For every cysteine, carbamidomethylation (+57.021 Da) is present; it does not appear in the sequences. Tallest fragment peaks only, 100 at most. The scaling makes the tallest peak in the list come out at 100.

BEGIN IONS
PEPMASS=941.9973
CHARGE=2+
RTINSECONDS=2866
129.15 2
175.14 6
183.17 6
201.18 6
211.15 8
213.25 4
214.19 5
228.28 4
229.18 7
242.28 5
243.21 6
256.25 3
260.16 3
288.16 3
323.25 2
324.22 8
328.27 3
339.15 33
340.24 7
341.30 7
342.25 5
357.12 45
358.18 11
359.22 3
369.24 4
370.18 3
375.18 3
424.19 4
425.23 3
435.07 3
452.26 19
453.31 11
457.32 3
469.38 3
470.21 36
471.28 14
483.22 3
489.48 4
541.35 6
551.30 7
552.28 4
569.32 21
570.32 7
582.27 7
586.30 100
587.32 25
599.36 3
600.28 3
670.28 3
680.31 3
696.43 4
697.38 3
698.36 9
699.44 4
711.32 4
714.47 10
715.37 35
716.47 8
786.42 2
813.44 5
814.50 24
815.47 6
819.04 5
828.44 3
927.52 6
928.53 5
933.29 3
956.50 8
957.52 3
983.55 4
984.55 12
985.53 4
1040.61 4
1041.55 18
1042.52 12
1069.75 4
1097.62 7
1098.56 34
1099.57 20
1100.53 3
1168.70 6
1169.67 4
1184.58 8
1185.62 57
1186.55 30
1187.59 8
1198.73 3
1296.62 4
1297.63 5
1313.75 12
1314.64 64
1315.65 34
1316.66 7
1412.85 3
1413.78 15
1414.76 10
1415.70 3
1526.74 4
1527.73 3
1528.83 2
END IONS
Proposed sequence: DIKLEN[Deamidated]LMLDKDGHIK (prob. 0.45); or DLKLEN[Deamidated]LMLDKDGHIK (prob. 0.45)
Fragment annotation (best match):
260.16	y2
569.32	y5
1413.78	y12
1526.74	y13
229.18	b2
357.12	b3
470.21	b4
599.36	b5
714.47	b6
1314.64	b11
715.37	b12++
129.15	y1-H2O
243.21	y2-NH3
551.30	y5-H2O
680.31	y6-NH3
698.36	y12-H2O++
211.15	b2-H2O
339.15	b3-H2O
452.26	b4-H2O
582.27	b5-NH3
696.43	b6-H2O
1296.62	b11-H2O
1297.63	b11-NH3
201.18	a2
358.18	b3 isotope
471.28	b4 isotope
570.32	y5 isotope
1315.65	b11 isotope
1414.76	y12 isotope
1527.73	y13 isotope

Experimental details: The sample was sourced from Homo sapiens. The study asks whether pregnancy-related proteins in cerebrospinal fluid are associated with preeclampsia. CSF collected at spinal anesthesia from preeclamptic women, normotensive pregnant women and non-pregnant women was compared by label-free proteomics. CSF (1 mL) taken before anesthetic administration, centrifuged within one hour, stored at -80 °C; label-free LC-MS/MS on an Orbitrap Fusion Lumos. enzyme=trypsin. Data acquired on Orbitrap Fusion Lumos. Fragment m/z values are accurate only to about 0.5.